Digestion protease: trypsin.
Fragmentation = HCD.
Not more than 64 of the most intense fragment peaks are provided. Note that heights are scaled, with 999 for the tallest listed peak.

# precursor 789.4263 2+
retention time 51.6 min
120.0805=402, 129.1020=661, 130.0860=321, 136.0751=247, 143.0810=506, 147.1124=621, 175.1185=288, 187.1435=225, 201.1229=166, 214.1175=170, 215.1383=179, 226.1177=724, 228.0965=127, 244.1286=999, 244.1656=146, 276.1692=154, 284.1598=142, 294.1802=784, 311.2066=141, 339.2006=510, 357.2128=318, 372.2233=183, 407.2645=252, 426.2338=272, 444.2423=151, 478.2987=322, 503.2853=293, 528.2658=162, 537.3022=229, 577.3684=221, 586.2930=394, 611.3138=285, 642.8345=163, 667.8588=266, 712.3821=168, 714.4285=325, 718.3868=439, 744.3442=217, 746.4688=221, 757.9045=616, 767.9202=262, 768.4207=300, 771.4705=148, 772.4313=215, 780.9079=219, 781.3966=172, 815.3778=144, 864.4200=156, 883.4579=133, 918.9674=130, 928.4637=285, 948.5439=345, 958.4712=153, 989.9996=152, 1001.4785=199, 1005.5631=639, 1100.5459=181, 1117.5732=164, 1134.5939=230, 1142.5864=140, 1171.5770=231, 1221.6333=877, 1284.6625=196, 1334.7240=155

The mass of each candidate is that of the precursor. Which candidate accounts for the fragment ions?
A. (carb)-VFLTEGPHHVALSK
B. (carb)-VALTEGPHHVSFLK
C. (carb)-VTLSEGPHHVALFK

C
Matching the b and y ions to the spectrum gives 3 for A, 7 for B and 26 for C.

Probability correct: 99%
Peak assignments:
* 120.0805 = imm(F)
* 129.1020 = y1-H2O
* 130.0860 = y1-NH3
* 143.0810 = b1
* 147.1124 = y1
* 187.1435 = TL-CO internal
* 201.1229 = LS internal
* 215.1383 = TL internal
* 226.1177 = b2-H2O
* 244.1286 = b2
* 276.1692 = y2-H2O
* 294.1802 = y2
* 339.2006 = b3-H2O
* 357.2128 = b3
* 407.2645 = y3
* 426.2338 = b4-H2O
* 444.2423 = b4
* 478.2987 = y4
* 503.2853 = y9++
* 577.3684 = y5
* 586.2930 = b11++
* 611.3138 = y11++
* 642.8345 = b12++
* 667.8588 = y12++
* 714.4285 = y6
* 718.3868 = y13++
* 780.9079 = precursor-NH3++
* 864.4200 = b8
* 948.5439 = y8
* 1001.4785 = b9
* 1005.5631 = y9
* 1100.5459 = b10
* 1117.5732 = y10-NH3
* 1134.5939 = y10
* 1171.5770 = b11
* 1221.6333 = y11
* 1284.6625 = b12
* 1334.7240 = y12